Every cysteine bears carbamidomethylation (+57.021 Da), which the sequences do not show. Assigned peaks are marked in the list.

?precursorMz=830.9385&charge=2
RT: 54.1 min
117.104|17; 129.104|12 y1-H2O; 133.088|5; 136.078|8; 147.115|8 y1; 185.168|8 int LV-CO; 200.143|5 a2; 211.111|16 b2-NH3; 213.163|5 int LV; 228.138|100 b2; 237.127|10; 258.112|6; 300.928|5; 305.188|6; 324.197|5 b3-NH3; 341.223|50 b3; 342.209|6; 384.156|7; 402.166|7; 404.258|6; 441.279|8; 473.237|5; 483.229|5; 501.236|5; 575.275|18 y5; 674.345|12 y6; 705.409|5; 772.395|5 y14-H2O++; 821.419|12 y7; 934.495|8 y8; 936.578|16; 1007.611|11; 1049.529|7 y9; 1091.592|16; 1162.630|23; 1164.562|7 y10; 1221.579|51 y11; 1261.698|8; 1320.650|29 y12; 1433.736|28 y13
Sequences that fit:
#1 VQLVGDDLFVTN[Ammonia-loss]TEK [0.70]
#2 anything else [0.30]
Measured neutral mass: 1659.862 Da

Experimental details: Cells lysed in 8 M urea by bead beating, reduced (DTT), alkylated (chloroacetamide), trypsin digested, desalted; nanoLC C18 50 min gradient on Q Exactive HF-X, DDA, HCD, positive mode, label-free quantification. Recorded for this sample: material: bacterial cells; medium: meat simulation medium; time: exponential growth phase. Peptides were produced with trypsin as the protease. Instrument: Q Exactive HF-X; fragmentation: HCD.